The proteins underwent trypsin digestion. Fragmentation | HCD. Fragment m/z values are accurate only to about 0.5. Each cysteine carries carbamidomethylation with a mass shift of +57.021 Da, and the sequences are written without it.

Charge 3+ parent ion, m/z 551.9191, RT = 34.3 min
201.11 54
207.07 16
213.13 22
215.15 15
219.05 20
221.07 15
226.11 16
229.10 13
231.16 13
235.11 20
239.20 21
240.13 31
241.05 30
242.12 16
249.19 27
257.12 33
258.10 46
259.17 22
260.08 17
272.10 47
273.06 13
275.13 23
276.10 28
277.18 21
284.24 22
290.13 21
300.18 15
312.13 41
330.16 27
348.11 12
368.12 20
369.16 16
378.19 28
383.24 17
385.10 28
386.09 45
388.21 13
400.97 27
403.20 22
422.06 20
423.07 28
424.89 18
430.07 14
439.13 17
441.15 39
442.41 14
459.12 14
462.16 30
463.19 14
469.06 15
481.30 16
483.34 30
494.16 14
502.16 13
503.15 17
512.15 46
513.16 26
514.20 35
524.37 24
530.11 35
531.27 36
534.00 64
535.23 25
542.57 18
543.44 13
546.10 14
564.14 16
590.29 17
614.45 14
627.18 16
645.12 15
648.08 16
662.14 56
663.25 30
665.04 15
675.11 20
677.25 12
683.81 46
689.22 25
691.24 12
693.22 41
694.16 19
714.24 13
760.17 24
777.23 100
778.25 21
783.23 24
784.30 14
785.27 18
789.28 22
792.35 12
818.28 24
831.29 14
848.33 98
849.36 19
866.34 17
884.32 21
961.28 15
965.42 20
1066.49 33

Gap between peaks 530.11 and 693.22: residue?
The spacing of 163.11 matches tyrosine (Y), whose residue mass is 163.06.

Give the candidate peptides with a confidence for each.
EEAEAYLADMQQQK
Assignment confidence: 99%

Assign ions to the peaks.
  257.12 y2-H2O
  258.10 y2-NH3
  275.13 y2
  385.10 y3-H2O
  403.20 y3
  424.89 y7++
  439.13 b8++
  459.12 b4
  481.30 y8++
  502.16 a5
  512.15 b5-H2O
  514.20 y4-NH3
  530.11 b5
  531.27 y4
  662.14 y5
  663.25 y5 isotope
  693.22 b6
  694.16 b6 isotope
  777.23 y6
  778.25 y6 isotope
  848.33 y7
  849.36 y7 isotope

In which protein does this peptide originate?
Sulfite reductase [NADPH] flavoprotein alpha-component (cysJ, O32214), residues 585 to 598.